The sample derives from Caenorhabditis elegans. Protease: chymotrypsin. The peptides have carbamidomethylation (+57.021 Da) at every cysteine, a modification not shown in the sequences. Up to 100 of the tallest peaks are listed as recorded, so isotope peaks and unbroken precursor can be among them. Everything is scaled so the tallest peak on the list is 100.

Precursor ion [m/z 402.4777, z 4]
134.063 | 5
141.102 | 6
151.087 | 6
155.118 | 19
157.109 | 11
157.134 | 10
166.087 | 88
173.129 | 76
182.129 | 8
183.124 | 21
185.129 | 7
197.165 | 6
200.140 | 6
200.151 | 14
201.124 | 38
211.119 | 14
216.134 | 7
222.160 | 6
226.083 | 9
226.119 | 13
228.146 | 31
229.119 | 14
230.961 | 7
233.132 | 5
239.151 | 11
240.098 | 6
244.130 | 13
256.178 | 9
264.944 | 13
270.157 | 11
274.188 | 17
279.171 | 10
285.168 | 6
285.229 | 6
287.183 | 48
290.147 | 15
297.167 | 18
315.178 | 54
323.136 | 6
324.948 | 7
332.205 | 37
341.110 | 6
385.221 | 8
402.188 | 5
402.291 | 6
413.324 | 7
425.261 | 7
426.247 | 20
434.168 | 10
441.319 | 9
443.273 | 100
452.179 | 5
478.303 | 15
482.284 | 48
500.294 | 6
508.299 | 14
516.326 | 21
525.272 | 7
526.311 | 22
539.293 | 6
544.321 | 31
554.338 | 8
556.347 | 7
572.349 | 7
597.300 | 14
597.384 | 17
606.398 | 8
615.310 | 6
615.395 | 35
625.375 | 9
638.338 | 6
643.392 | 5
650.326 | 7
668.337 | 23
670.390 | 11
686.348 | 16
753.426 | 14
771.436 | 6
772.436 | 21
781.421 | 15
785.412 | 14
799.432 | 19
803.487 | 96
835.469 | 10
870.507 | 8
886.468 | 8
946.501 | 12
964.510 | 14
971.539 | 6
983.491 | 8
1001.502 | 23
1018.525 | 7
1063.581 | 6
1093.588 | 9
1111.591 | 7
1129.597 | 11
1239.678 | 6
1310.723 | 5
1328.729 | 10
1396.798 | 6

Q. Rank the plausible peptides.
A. RASKTVENDKKALF (prob. 0.99)

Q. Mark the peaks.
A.
443.273,b4
166.087,y1
173.129,internal-TV-28
315.178,b3
287.183,a3
201.124,internal-TV
615.395,a6
544.321,b5
228.146,b2
1001.502,b9
526.311,b5-18
516.326,a5
772.436,b7
426.247,b4-17
297.167,b3-18
478.303,y4
229.119,internal-VE
200.151,a2
964.510,y8
211.119,b2-17
244.130,internal-DK
946.501,y8-18
1129.597,b10
1328.729,b12
835.469,y7
157.134,internal-AL-28
279.171,y2
625.375,b6-18
441.319,internal-KKAL
606.398,y5
886.468,b8
983.491,b9-18
185.129,internal-AL
1111.591,b10-18
216.134,internal-SK
425.261,b4-18
1239.678,b11-18
200.140,internal-KA
1063.581,y9
1310.723,b12-18
643.392,b6

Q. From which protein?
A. Ribosome production factor 2 homolog (Y54E10A.10, Q9N3F0), residues 19 to 32.

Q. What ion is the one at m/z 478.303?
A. The ion observed at m/z 478.303 is y4. It represents the last 4 residues (KALF), charge 1+.

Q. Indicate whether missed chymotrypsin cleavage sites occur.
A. Cleavage did not occur after L13; the total is 1.

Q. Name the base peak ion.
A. m/z 443.273 is assigned as b4, that is, the first 4 residues (RASK), charge 1+.